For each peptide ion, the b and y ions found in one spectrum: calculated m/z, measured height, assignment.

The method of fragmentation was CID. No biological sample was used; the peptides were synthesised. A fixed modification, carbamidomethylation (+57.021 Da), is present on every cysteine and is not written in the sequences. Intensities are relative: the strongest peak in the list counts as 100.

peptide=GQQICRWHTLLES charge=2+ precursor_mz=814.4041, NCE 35
235.092 1 y_2
314.146 1 b_3
348.177 1 y_3
350.187 1 y_6^2
372.185 1 b_6^2
427.230 2 b_4
443.227 1 y_7^2
461.261 1 y_4
465.224 1 b_7^2
521.277 1 y_8^2
533.754 6 b_8^2
562.308 6 y_5
584.277 17 b_9^2
587.261 1 b_5
601.293 1 y_9^2
640.819 42 b_10^2
697.362 67 b_11^2
699.367 10 y_6
721.864 3 y_11^2
743.362 5 b_6
761.883 100 b_12^2
785.893 12 y_12^2
885.446 2 y_7
929.441 10 b_7
1041.548 2 y_8
1066.500 18 b_8
1167.548 3 b_9
1201.578 3 y_9
1280.632 2 b_10
1314.662 1 y_10
1393.716 1 b_11
1442.721 1 y_11

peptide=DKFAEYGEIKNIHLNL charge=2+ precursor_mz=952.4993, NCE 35
359.229 1 y_3
391.198 4 b_3
462.235 5 b_4
496.288 13 y_4
527.248 2 b_9^2
547.322 1 y_9^2
591.277 11 b_5
591.295 11 b_10^2
609.372 4 y_5
648.317 2 b_11^2
657.364 2 y_11^2
721.886 3 y_12^2
723.415 14 y_6
754.341 14 b_6
757.404 6 y_13^2
773.388 32 b_13^2
811.362 6 b_7
829.930 100 b_14^2
830.938 23 y_14^2
851.510 25 y_7
886.952 64 b_15^2
894.986 47 y_15^2
940.405 9 b_8
964.594 11 y_8
1053.489 23 b_9
1093.636 6 y_9
1150.658 27 y_10
1181.584 11 b_10
1295.627 5 b_11
1313.721 26 y_11
1408.711 26 b_12
1442.764 9 y_12
1513.801 7 y_13
1545.770 7 b_13
1658.854 1 b_14
1660.869 2 y_14

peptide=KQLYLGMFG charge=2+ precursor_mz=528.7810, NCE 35
223.108 43 y_2
257.161 2 b_2
267.158 1 b_4^2
352.211 2 b_6^2
354.148 4 y_3
370.245 12 b_3
411.170 13 y_4
417.731 10 b_7^2
491.265 73 b_8^2
533.308 2 b_4
646.392 34 b_5
687.317 15 y_6
703.414 6 b_6
800.401 4 y_7
834.454 100 b_7
928.460 1 y_8
981.523 1 b_8

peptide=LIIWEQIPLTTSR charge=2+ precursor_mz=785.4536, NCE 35
227.175 1 b_2
262.151 1 y_2
337.695 1 y_6^2
340.259 3 b_3
363.199 4 y_3
394.237 1 y_7^2
458.267 1 y_8^2
464.246 5 y_4
522.788 1 y_9^2
526.339 5 b_4
577.330 2 y_5
615.828 9 y_10^2
655.381 8 b_5
672.370 20 y_11^2
674.383 100 y_6
728.912 1 y_12^2
787.467 1 y_7
896.524 48 b_7
915.526 22 y_8
993.577 1 b_8
1044.568 20 y_9
1106.661 3 b_9
1207.708 3 b_10
1230.648 16 y_10
1308.756 1 b_11
1343.732 4 y_11
1395.788 1 b_12
1456.816 1 y_12

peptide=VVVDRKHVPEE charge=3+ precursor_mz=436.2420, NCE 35
148.060 4 y_1
199.144 11 b_2
277.103 1 y_2
285.174 1 b_5^2
298.213 1 b_3
349.221 1 b_6^2
369.693 1 y_6^2
374.156 8 y_3
413.239 2 b_4
417.751 6 b_7^2
447.743 6 y_7^2
467.285 8 b_8^2
473.224 1 y_4
505.257 4 y_8^2
515.811 1 b_9^2
554.791 100 y_9^2
569.341 1 b_5
580.333 17 b_10^2
604.325 19 y_10^2
610.283 1 y_5
697.436 1 b_6
738.378 1 y_6
834.494 1 b_7
933.563 1 b_8

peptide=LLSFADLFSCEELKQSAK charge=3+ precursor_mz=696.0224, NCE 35
217.124 1 y_4^2
218.150 1 y_2
227.175 6 b_2
281.171 1 y_5^2
305.182 1 y_3
314.207 2 b_3
337.713 1 y_6^2
402.235 1 y_7^2
433.241 1 y_4
461.276 1 b_4
466.756 1 y_8^2
532.313 1 b_5
546.771 1 y_9^2
561.336 1 y_5
590.287 5 y_10^2
647.340 1 b_6
663.822 6 y_11^2
674.420 2 y_6
720.364 5 y_12^2
760.424 1 b_7
777.877 14 y_13^2
803.462 1 y_7
813.396 23 y_14^2
886.930 17 y_15^2
891.443 1 b_15^2
907.492 1 b_8
930.446 100 y_16^2
970.477 1 b_17^2
986.988 6 y_17^2
994.524 1 b_9
1092.535 1 y_9
1154.555 1 b_10
1179.567 1 y_10
1326.636 1 y_11
1412.640 1 b_12
1439.720 1 y_12